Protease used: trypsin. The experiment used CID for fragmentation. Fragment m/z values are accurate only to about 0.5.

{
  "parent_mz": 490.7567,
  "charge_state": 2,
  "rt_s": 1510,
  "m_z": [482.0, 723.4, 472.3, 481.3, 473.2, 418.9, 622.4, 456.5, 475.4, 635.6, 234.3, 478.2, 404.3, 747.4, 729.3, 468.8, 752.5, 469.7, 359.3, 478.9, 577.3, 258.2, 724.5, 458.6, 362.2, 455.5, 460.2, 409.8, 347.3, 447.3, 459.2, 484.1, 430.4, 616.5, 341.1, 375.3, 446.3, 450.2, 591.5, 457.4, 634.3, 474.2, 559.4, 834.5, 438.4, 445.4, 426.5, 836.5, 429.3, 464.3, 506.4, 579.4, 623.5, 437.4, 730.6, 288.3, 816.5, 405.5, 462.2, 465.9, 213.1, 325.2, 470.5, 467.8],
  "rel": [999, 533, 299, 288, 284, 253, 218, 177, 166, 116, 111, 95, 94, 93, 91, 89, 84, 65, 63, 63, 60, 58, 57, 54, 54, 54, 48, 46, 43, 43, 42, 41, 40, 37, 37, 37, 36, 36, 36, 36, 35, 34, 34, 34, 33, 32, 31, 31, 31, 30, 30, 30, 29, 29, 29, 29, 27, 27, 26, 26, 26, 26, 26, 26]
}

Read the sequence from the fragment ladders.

From precursor m/z 490.7567 and charge 2+, the neutral mass comes to 979.499 Da.

y series, read from the C-terminus, beginning at water plus a proton (19.018):
y2 234.3: +215.3 = a gap, perhaps K/Q + S, or N + T
y3 347.3: +113.0 = L/I
y4 404.3: +57.0 = G
y5 475.4: +71.1 = A
y6 622.4: +147.0 = a mass that would fit F, or M(+15.99)
y7 723.4: +101.0 = T
y8 836.5: +113.1 = L/I
Remainder from the last y ion to MH+: 144.0 = a gap, perhaps G + S

Beginning at a proton (1.007), read the b ions from the N-terminus:
b? 258.2: +257.2 = a gap, perhaps A + W, or E + K/Q, or R + T
b? 359.3: +101.1 = T
b? 577.3: +218.0 = a gap, perhaps A + F, or A + M(+15.99), or C + D, or M + S
b? 634.3: +57.0 = G
b? 747.4: +113.1 = L/I
b? 834.5: +87.1 = S
From the final b ion to the whole peptide (MH+ minus water): 128.0 = K/Q

That gives {144.0}LT{147.0}AGLS(K/Q); these steps do not settle the rest. Read L as L or I.

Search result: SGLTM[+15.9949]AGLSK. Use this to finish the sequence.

144.0 = SG (calculated 144.053)
147.0 = M[+15.9949] (calculated 147.035)
Whole peptide: calculated 979.501 Da, measured 979.499.

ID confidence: 99%
Fragment matches:
234.3: y(2)
347.3: y(3)
404.3: y(4)
475.4: y(5)
622.4: y(6)
723.4: y(7)
836.5: y(8)
418.9: y(8)^2
258.2: b(3)
359.3: b(4)
577.3: b(6)
634.3: b(7)
747.4: b(8)
834.5: b(9)
729.3: b(8)-18
816.5: b(9)-18
482.0: p-18^2
405.5: y(4)+i
623.5: y(6)+i
724.5: y(7)+i